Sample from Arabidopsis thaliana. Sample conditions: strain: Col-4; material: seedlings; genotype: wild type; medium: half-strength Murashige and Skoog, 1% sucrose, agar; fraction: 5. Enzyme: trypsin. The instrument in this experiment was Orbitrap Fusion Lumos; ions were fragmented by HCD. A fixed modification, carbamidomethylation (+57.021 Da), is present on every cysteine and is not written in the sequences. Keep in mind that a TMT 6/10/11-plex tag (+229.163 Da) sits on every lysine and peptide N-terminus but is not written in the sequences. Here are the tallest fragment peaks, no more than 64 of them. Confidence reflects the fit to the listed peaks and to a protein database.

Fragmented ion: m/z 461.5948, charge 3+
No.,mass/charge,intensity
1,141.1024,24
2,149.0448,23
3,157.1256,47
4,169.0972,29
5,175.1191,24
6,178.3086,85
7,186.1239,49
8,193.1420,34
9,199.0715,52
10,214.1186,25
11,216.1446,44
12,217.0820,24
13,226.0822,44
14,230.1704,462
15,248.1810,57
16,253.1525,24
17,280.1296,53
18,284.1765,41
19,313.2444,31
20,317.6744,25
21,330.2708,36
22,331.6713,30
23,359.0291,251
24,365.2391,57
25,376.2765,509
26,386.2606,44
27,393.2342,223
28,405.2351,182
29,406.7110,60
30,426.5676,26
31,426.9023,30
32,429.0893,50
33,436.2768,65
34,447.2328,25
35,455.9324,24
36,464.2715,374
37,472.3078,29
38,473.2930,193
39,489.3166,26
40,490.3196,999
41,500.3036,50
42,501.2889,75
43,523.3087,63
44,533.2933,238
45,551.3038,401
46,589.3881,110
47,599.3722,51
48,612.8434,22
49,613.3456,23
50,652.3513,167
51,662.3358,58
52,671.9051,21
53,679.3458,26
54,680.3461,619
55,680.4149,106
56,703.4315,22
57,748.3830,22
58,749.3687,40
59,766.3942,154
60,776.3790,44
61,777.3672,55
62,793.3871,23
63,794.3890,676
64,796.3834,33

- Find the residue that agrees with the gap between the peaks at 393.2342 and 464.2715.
  A residue mass of 71.0371, that of alanine (A), matches the observed gap of 71.0373.

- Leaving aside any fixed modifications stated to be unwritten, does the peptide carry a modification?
  No, nothing to report.

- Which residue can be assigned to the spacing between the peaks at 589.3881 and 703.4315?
  A gap of 114.0434 fits asparagine (N), residue mass 114.0429.

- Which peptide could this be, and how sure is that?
  YASENVNK (0.99)

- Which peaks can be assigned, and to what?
  376.2765 = y1, 490.3196 = y2, 589.3881 = y3, 703.4315 = y4, 393.2342 = b1, 464.2715 = b2, 551.3038 = b3, 680.3461 = b4, 794.3890 = b5, 472.3078 = y2-H2O, 473.2930 = y2-NH3, 533.2933 = b3-H2O, 662.3358 = b4-H2O, 776.3790 = b5-H2O, 777.3672 = b5-NH3, 365.2391 = a1, 436.2768 = a2, 523.3087 = a3, 652.3513 = a4, 766.3942 = a5, 186.1239 = int. NV-CO, 199.0715 = int. SE-H2O, 214.1186 = int. NV, 217.0820 = int. SE, 230.1704 = whole tag

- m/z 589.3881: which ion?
  The peak at m/z 589.3881 belongs to y3, i.e. the last 3 residues (VNK), charge 1+.

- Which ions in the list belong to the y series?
  y1, y2, y3 and y4.

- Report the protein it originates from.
  Ras-related protein RABD2b (RABD2B, Q9FPJ4), residues 109 to 116 (not unique: other genes encoding it, 3).

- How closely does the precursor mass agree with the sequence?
  We calculate m/z 461.5942, so the error is +1.3 ppm.